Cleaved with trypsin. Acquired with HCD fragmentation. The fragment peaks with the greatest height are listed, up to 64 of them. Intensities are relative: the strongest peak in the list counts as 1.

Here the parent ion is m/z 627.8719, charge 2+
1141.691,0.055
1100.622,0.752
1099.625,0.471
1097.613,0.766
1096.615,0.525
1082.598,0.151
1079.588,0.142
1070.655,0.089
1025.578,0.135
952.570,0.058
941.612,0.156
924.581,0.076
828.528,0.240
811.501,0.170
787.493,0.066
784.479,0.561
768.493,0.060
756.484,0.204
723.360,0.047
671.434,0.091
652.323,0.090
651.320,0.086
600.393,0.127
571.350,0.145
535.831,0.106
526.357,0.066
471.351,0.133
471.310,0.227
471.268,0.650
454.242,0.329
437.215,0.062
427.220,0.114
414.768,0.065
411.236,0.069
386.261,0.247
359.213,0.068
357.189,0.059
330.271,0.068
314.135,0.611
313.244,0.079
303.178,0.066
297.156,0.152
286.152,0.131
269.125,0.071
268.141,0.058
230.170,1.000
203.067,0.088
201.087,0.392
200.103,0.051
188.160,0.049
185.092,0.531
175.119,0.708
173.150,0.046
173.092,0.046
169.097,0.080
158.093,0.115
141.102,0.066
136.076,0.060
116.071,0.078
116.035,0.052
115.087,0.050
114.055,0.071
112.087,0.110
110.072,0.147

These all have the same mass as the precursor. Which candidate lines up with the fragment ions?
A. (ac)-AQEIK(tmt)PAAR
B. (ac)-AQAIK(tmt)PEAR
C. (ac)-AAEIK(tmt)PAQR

Answer: C

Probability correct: 99%
Interpreted peaks: y1 at 175.119 | y2 at 303.178 | y4 at 471.268 | y5 at 828.528 | y5++ at 414.768 | y6 at 941.612 | y6++ at 471.310 | y7 at 1070.655 | y7++ at 535.831 | y8 at 1141.691 | y8++ at 571.350 | b1 at 114.055 | b2 at 185.092 | b3 at 314.135 | b4 at 427.220 | b5 at 784.479 | b7 at 952.570 | y1-NH3 at 158.093 | y2-NH3 at 286.152 | y3-NH3 at 357.189 | y4-NH3 at 454.242 | y5-NH3 at 811.501 | y6-NH3 at 924.581 | a5 at 756.484 | int. PA-CO at 141.102 | int. PA at 169.097 | int. AE-CO at 173.092 | int. AQ at 200.103 | int. AE at 201.087 | int. PAQ at 297.156 | int. IK(tmt) at 471.351 | int. K(tmt)PA at 526.357 | int. EIK(tmt) at 600.393 | int. AEIK(tmt) at 671.434 | R-NH3 immonium at 112.087 | intact tag at 230.170